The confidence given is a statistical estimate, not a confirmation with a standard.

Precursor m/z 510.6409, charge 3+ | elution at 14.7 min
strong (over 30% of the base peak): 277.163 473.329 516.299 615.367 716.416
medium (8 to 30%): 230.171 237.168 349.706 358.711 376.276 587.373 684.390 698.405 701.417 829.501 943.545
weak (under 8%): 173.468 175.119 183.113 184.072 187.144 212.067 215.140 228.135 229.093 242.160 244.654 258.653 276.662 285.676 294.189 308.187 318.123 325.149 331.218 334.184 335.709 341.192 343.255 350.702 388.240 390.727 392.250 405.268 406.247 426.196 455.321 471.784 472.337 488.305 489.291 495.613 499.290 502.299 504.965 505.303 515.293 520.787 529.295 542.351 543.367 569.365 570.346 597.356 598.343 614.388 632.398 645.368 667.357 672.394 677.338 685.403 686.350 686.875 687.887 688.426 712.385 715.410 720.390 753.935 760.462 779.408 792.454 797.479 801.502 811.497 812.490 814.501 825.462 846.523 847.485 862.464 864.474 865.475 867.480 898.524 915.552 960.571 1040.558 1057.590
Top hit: [TMT6plex]-TGQVTLNNPK[TMT6plex]
Confidence in the match: 0.99
Mass error: +1.9 ppm
Intensity explained: 67%
Bond coverage: 9 of 9
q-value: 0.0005
Ion assignments:
376.276 y(1)+
473.329 y(2)+
237.168 y(2)++
587.373 y(3)+
294.189 y(3)++
701.417 y(4)+
814.501 y(5)+
915.552 y(6)+
331.218 b(1)+
388.240 b(2)+
516.299 b(3)+
615.367 b(4)+
716.416 b(5)+
829.501 b(6)+
943.545 b(7)+
1057.590 b(8)+
455.321 y(2)-H2O+
569.365 y(3)-H2O+
570.346 y(3)-NH3+
285.676 y(3)-NH3++
684.390 y(4)-NH3+
797.479 y(5)-NH3+
898.524 y(6)-NH3+
597.356 b(4)-H2O+
598.343 b(4)-NH3+
698.405 b(5)-H2O+
811.497 b(6)-H2O+
1040.558 b(8)-NH3+
488.305 a(3)+
688.426 a(5)+
801.502 a(6)+
504.965 precursor-NH3+++
187.144 int(TL-CO)
215.140 int(TL)
228.135 int(QV)
229.093 int(NN)
230.171 whole tag
505.303 precursor-NH3+++ M+1

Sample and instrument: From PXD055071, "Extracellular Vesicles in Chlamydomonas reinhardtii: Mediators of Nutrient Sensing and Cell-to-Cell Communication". Organism(s): Chlamydomonas reinhardtii. Sample details: material: extracellular vesicles from culture medium. Peptides were produced with trypsin as the protease. MS instrument: Orbitrap Fusion | fragmentation: HCD.